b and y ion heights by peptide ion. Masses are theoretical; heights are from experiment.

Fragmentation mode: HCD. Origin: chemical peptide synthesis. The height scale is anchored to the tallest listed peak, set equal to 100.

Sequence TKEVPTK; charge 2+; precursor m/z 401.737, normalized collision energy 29
147.113/35.0 y1
230.150/20.0 b2
248.160/11.0 y2
345.213/100.0 y3
351.213/20.0 y6^2+
359.193/11.0 b3
444.282/18.0 y4
458.261/12.0 b4
555.314/21.0 b5
573.324/60.0 y5
656.361/2.0 b6
701.419/8.0 y6

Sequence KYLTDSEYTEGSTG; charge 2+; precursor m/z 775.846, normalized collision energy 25
177.087/100.0 y2
264.119/14.3 y3
292.166/4.8 b2
321.140/9.5 y4
405.250/23.8 b3
450.183/23.8 y5
506.297/14.3 b4
551.231/28.6 y6
615.780/14.3 b10^2+
621.324/19.0 b5
644.291/33.3 b11^2+
687.807/19.0 b12^2+
708.356/9.5 b6
714.294/9.5 y7
738.330/9.5 b13^2+
837.399/33.3 b7
1000.462/57.1 b8
1101.510/42.8 b9
1230.552/47.6 b10
1287.574/38.1 b11
1374.606/23.8 b12

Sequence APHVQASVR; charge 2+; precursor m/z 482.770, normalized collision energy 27
169.097/2.0 b2
175.119/4.0 y1
306.156/5.0 b3
361.219/1.0 y3
398.725/100.0 y7^2+
405.224/3.0 b4
432.257/3.0 y4
447.251/18.0 y8^2+
560.315/17.0 y5
659.383/14.0 y6
796.442/10.0 y7

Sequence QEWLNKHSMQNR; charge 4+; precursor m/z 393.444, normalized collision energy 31
175.119/100.0 y1
289.162/40.0 y2
338.835/6.0 y8^3+
376.529/11.0 y9^3+
386.680/42.0 y6^2+
417.220/73.0 y3
450.727/28.0 y7^2+
507.749/40.0 y8^2+
548.261/31.0 y4
564.291/34.0 y9^2+
635.293/71.0 y5
772.352/46.0 y6
900.447/4.0 y7

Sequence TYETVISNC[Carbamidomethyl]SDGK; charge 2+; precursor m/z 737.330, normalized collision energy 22
204.134/4.0 y2
265.118/30.0 b2
319.161/3.0 y3
394.161/20.0 b3
406.193/4.0 y4
495.209/13.0 b4
566.224/5.0 y5
594.277/22.0 b5
605.274/12.0 y11^2+
680.267/18.0 y6
686.806/3.0 y12^2+
707.361/12.0 b6
767.299/70.0 y7
794.393/4.0 b7
880.383/100.0 y8
979.451/24.0 y9
1080.499/37.0 y10
1209.542/39.0 y11
1270.526/2.0 b11

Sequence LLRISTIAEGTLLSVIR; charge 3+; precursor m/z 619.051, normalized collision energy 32
175.119/33.0 y1
227.175/27.0 b2
288.203/11.0 y2
383.277/5.0 b3
387.271/12.0 y3
434.784/7.0 b8^2+
474.303/86.0 y4
496.361/5.0 b4
527.816/7.0 b10^2+
583.393/5.0 b5
587.388/100.0 y5
684.440/40.0 b6
700.472/33.0 y6
797.524/40.0 b7
801.519/12.0 y7
858.541/43.0 y8
868.561/39.0 b8
987.583/18.0 y9
997.604/16.0 b9
1054.625/15.0 b10
1058.620/8.0 y10
1155.673/12.0 b11